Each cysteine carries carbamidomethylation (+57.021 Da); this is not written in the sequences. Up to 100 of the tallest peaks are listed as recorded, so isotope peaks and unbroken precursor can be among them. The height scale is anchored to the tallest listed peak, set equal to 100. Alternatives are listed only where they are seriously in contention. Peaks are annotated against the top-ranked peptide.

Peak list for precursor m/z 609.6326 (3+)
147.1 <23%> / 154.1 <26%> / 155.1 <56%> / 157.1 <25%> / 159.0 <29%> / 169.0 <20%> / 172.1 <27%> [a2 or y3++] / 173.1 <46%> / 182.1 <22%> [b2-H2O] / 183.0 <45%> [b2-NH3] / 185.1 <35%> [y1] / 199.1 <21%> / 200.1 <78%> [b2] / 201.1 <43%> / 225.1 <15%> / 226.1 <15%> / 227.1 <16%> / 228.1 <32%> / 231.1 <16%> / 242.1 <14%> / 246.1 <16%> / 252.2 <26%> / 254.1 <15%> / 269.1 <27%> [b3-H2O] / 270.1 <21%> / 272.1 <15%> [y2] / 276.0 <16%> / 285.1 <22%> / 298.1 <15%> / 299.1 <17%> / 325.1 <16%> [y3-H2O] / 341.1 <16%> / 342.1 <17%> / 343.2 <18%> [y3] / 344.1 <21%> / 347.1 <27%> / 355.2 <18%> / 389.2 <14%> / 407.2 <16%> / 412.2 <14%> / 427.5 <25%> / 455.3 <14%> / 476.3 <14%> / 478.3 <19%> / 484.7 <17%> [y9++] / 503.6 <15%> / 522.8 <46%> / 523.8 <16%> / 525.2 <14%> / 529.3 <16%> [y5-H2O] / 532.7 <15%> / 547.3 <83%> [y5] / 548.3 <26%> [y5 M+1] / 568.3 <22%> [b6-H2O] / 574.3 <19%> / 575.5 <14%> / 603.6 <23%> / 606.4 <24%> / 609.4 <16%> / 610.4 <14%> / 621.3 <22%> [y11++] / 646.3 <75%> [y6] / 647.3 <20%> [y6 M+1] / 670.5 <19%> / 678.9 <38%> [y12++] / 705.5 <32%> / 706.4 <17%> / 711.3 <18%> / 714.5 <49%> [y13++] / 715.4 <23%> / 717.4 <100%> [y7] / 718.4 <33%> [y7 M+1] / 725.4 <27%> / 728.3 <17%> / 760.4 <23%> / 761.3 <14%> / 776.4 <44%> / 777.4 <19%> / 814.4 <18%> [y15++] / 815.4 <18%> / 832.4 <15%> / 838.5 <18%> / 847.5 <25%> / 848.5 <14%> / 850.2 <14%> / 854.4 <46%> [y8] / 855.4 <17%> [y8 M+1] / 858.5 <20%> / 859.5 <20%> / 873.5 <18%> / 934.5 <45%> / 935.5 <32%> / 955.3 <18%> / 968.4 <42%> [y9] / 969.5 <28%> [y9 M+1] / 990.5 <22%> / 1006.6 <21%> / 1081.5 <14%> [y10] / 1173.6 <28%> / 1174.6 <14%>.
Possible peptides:
1) QASLADCLNHAVGFASR[Label:13C(6)15N(4)] 0.99
Modifications: a heavy SILAC label on R17
Chemical formula: C70[13C]6H121N21[15N]4O25S
Precursor mass error: -0.5 ppm
Share of listed intensity explained: 38%
Cleavages seen: 13 of 16
Source protein: Exportin-T (XPOT, O43592)
Protein positions: 644-660
Protein's organism: Homo sapiens
Neutral mass: 1825.876 Da
Residues the ladder does not order: Q1-A2, S3-L4, G13-F14

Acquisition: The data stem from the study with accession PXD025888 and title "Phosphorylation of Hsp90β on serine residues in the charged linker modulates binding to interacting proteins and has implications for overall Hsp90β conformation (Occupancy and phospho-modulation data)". Organism(s): Homo sapiens. Spectrometer: Orbitrap Fusion. The fragment scans are low resolution (about ±0.5 m/z).